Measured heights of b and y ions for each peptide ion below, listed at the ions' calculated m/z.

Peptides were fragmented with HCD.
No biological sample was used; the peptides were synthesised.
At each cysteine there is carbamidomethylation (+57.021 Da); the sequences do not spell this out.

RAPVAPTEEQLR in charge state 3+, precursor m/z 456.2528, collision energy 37
```text
1. 163.103=0.06 [b3++]
2. 175.119=0.25 [y1]
3. 228.146=0.38 [b2]
4. 288.203=0.08 [y2]
5. 325.198=0.07 [b3]
6. 416.262=0.22 [y3]
7. 424.267=0.89 [b4]
8. 436.727=0.08 [y7++]
9. 495.304=1.00 [b5]
10. 545.304=0.33 [y4]
11. 674.347=0.40 [y5]
12. 693.404=0.02 [b7]
13. 775.394=0.54 [y6]
14. 822.447=0.01 [b8]
15. 872.447=0.24 [y7]
16. 943.484=0.01 [y8]
```

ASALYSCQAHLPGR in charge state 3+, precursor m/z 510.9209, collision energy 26
```text
1. 159.076=0.12 [b2]
2. 165.100=0.05 [y3++]
3. 175.119=0.03 [y1]
4. 230.114=0.10 [b3]
5. 329.193=0.28 [y3]
6. 343.198=0.04 [b4]
7. 442.277=0.09 [y4]
8. 469.735=0.08 [y8++]
9. 506.261=0.01 [b5]
10. 513.251=0.44 [y9++]
11. 579.336=0.09 [y5]
12. 594.783=1.00 [y10++]
13. 650.373=0.07 [y6]
14. 651.325=0.41 [y11++]
15. 686.843=0.35 [y12++]
16. 730.359=0.06 [y13++]
17. 778.432=0.03 [y7]
18. 938.463=0.02 [y8]
19. 1025.495=0.04 [y9]
```

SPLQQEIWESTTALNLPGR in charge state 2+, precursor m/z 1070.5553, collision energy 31
```text
1. 175.119=0.10 [y1]
2. 185.092=0.22 [b2]
3. 232.140=0.04 [y2]
4. 298.176=0.23 [b3]
5. 329.193=1.00 [y3]
6. 426.235=0.42 [b4]
7. 442.277=0.27 [y4]
8. 554.293=0.27 [b5]
9. 556.320=0.36 [y5]
10. 669.404=0.27 [y6]
11. 683.336=0.57 [b6]
12. 740.441=0.21 [y7]
13. 796.420=0.32 [b7]
14. 841.489=0.21 [y8]
15. 942.537=0.21 [y9]
16. 982.499=0.10 [b8]
17. 1029.569=0.66 [y10]
18. 1111.542=0.10 [b9]
19. 1158.611=0.60 [y11]
20. 1344.691=0.96 [y12]
21. 1457.775=0.27 [y13]
22. 1586.817=0.17 [y14]
23. 1698.833=0.04 [b15]
24. 1714.876=0.09 [y15]
```

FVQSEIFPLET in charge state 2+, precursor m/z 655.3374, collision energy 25
```text
1. 120.066=0.21 [y1]
2. 247.144=0.17 [b2]
3. 249.108=0.23 [y2]
4. 362.192=0.04 [y3]
5. 375.203=0.23 [b3]
6. 459.245=1.00 [y4]
7. 462.235=0.05 [b4]
8. 591.277=0.29 [b5]
9. 606.313=0.78 [y5]
10. 704.361=0.55 [b6]
11. 719.397=0.02 [y6]
12. 851.430=0.69 [b7]
13. 935.472=0.02 [y8]
14. 948.483=0.14 [b8]
15. 1061.567=0.24 [b9]
16. 1063.531=0.01 [y9]
17. 1190.609=0.08 [b10]
```

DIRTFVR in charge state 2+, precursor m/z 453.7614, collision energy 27
```text
1. 175.119=0.07 [y1]
2. 339.706=0.01 [y5++]
3. 396.248=1.00 [y6++]
4. 522.303=0.03 [y4]
5. 633.336=0.02 [b5]
6. 732.404=0.05 [b6]
```

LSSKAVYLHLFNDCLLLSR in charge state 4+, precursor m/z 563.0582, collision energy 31
```text
1. 175.119=0.17 [y1]
2. 188.121=0.02 [y3++]
3. 201.123=0.07 [b2]
4. 244.663=0.05 [y4++]
5. 262.151=0.22 [y2]
6. 293.682=0.02 [b6++]
7. 375.235=0.79 [y3]
8. 458.591=0.02 [b12+++]
9. 488.319=1.00 [y4]
10. 496.933=0.07 [b13+++]
11. 500.285=0.08 [b9++]
12. 556.827=0.07 [b10++]
13. 586.356=0.09 [b6]
14. 601.403=0.26 [y5]
15. 630.361=0.07 [b11++]
16. 687.382=0.18 [b12++]
17. 744.896=0.37 [b13++]
18. 749.419=0.05 [b7]
19. 761.434=0.02 [y6]
20. 824.911=0.26 [b14++]
21. 862.503=0.05 [b8]
22. 881.453=0.07 [b15++]
23. 881.969=0.09 [y14++]
24. 999.562=0.03 [b9]
25. 1112.646=0.03 [b10]
```

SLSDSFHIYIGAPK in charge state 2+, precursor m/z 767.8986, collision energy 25
```text
1. 147.113=0.04 [y1]
2. 201.123=0.21 [b2]
3. 244.166=0.84 [y2]
4. 288.155=0.05 [b3]
5. 315.203=0.08 [y3]
6. 372.224=0.30 [y4]
7. 403.182=0.04 [b4]
8. 449.761=0.05 [y8++]
9. 485.308=0.14 [y5]
10. 490.214=0.06 [b5]
11. 523.295=0.04 [y9++]
12. 566.811=0.21 [y10++]
13. 610.801=0.02 [b11++]
14. 624.325=0.15 [y11++]
15. 637.283=0.03 [b6]
16. 646.320=0.01 [b12++]
17. 648.372=0.33 [y6]
18. 667.841=1.00 [y12++]
19. 724.383=0.12 [y13++]
20. 761.456=0.26 [y7]
21. 774.342=0.26 [b7]
22. 887.426=0.30 [b8]
23. 898.515=0.42 [y8]
24. 1045.583=0.17 [y9]
25. 1050.489=0.18 [b9]
26. 1132.615=0.15 [y10]
27. 1163.573=0.23 [b10]
28. 1220.595=0.12 [b11]
29. 1247.642=0.08 [y11]
30. 1291.632=0.61 [b12]
31. 1334.674=0.32 [y12]
```

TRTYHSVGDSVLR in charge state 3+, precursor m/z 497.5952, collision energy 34
```text
1. 175.119=0.23 [y1]
2. 258.156=0.03 [b2]
3. 288.203=0.06 [y2]
4. 330.167=0.97 [b5++]
5. 359.204=0.06 [b3]
6. 373.683=0.91 [b6++]
7. 387.271=0.05 [y3]
8. 423.217=0.06 [b7++]
9. 451.728=0.06 [b8++]
10. 474.303=0.50 [y4]
11. 485.259=0.04 [y9++]
12. 509.241=0.10 [b9++]
13. 522.267=0.51 [b4]
14. 552.757=0.06 [b10++]
15. 589.330=0.14 [y5]
16. 646.352=1.00 [y6]
17. 659.326=0.18 [b5]
18. 745.420=0.29 [y7]
19. 832.452=0.28 [y8]
```

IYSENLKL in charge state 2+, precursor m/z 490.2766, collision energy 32
```text
1. 132.102=0.08 [y1]
2. 260.197=0.41 [y2]
3. 277.155=0.17 [b2]
4. 364.187=0.02 [b3]
5. 373.281=0.10 [y3]
6. 424.729=0.02 [b7++]
7. 433.735=0.01 [y7++]
8. 487.324=0.13 [y4]
9. 607.272=0.15 [b5]
10. 616.366=0.09 [y5]
11. 703.398=1.00 [y6]
12. 848.451=0.12 [b7]
13. 866.462=0.59 [y7]
```

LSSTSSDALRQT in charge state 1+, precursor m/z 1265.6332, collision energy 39
```text
1. 201.123=0.11 [b2]
2. 248.124=0.12 [y2]
3. 288.155=0.04 [b3]
4. 404.225=0.12 [y3]
5. 517.309=0.06 [y4]
6. 588.346=1.00 [y5]
7. 678.294=0.10 [b7]
8. 749.331=0.08 [b8]
9. 790.405=0.06 [y7]
10. 877.437=0.04 [y8]
11. 1018.516=0.21 [b10]
12. 1146.575=0.12 [b11]
```